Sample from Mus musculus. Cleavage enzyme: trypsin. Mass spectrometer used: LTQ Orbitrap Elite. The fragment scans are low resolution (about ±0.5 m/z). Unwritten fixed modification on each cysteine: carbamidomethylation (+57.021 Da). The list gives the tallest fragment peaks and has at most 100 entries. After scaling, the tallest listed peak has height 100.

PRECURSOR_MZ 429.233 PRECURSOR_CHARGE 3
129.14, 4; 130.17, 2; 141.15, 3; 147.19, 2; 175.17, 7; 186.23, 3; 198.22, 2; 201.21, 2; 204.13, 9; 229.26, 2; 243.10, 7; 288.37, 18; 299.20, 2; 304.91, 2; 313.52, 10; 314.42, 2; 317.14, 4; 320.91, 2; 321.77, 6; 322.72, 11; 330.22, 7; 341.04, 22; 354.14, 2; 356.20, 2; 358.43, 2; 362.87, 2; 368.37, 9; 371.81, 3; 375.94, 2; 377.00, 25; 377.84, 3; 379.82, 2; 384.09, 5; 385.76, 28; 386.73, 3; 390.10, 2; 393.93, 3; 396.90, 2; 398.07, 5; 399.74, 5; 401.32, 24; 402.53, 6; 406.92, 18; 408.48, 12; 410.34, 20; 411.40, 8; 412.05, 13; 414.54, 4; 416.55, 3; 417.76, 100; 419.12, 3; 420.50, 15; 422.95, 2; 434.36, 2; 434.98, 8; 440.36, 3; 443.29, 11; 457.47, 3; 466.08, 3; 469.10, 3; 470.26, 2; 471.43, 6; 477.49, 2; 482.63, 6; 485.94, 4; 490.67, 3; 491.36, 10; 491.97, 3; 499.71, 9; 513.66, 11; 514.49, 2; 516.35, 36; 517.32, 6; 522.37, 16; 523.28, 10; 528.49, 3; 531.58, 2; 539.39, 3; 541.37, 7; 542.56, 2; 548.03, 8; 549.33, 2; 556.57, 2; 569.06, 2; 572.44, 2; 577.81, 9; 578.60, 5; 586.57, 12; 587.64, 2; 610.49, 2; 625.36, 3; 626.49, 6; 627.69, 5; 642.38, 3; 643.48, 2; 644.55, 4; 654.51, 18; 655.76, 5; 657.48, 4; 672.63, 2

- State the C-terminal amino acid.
  Arginine, written R.

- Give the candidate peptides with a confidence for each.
  ELQRENDLLR
Match probability: 99%

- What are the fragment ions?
  516.35 y4 | 385.76 b6++ | 401.32 y3 | 288.37 y2 | 522.37 y8++ | 443.29 b7++ | 499.71 b8++ | 175.17 y1 | 243.10 b2 | 517.32 y4 isotope

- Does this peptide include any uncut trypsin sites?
  Missed after R4; count 1.

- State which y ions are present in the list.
  y1, y2, y3, y4 and y8.

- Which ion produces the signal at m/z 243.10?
  The m/z 243.10 peak is b2, meaning the first 2 residues (EL), charge 1+.

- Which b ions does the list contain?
  b2, b6, b7 and b8.